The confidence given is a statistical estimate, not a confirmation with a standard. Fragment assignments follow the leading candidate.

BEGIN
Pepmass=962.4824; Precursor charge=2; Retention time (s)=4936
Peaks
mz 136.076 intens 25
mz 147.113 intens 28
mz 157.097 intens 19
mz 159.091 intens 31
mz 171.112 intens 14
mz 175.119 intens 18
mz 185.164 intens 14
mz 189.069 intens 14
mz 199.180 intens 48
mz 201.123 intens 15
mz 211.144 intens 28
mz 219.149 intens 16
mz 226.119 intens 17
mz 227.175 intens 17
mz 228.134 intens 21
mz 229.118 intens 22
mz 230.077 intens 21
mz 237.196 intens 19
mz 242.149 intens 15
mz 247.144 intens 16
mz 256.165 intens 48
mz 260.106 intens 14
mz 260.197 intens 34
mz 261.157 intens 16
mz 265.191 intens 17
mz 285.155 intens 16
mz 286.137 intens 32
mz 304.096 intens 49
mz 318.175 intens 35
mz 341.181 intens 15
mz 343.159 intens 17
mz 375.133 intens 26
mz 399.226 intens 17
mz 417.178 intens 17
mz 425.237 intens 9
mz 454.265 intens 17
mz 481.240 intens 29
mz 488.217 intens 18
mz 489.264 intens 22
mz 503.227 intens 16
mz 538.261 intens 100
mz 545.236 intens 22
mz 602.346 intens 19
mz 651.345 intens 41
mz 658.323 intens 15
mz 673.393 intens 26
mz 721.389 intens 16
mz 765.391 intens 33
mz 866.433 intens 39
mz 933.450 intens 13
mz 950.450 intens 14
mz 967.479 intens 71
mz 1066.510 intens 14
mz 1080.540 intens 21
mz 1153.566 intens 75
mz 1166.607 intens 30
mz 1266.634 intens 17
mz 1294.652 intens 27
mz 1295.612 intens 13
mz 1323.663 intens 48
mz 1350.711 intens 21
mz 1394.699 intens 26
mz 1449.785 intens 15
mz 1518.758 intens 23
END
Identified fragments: 147.113 (y1 +K), 261.157 (y2 +N), 318.175 (y3 +G), 481.240 (y4 +Y), 538.261 (y5 +G), 651.345 (y6 +I), 765.391 (y7 +N), 866.433 (y8 +T), 967.479 (y9 +T), 1153.566 (y10 +W), 1266.634 (y11 +L), 1323.663 (y12 +G), 1394.699 (y13 +A), 227.175 (b2 +IL), 399.226 (b4 +DG), 658.323 (b7 +MAG), 950.450 (y9-NH3), 199.180 (a2), 171.112 (GL internal), 189.069 (GM internal), 201.123 (LD-CO internal), 228.134 (NI internal), 229.118 (LD internal), 242.149 (AGL internal), 260.106 (GMA internal), 285.155 (NIG internal), 286.137 (LDG internal), 304.096 (DGM internal), 375.133 (DGMA internal), 417.178 (LDGM internal), 503.227 (WTTN internal), 136.076 (imm(Y)), 159.091 (imm(W))
Putative peptide: ILDGMAGLWTTNIGYGNK (prob. 0.99)
Modifications: none
Formula: C86H134N22O26S
Calculated mass: 1922.9560 Da
Precursor mass error: -3.0 ppm
Bond coverage: 15 of 17
From protein: Putrescine aminotransferase (SAMN04488557_1909, A0A1I7NF51)
Location: 53-70
Neutral mass: 1922.950 Da

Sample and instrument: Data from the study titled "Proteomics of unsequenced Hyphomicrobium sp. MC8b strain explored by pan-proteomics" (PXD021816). The biological material was derived from Hyphomicrobium sp. MC8b. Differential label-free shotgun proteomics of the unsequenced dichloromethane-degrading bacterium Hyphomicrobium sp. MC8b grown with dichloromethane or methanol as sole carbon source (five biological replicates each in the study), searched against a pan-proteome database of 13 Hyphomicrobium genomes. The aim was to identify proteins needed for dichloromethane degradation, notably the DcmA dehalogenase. Proteins were proteolysed with trypsin. Measurements were performed with Q Exactive HF as the instrument.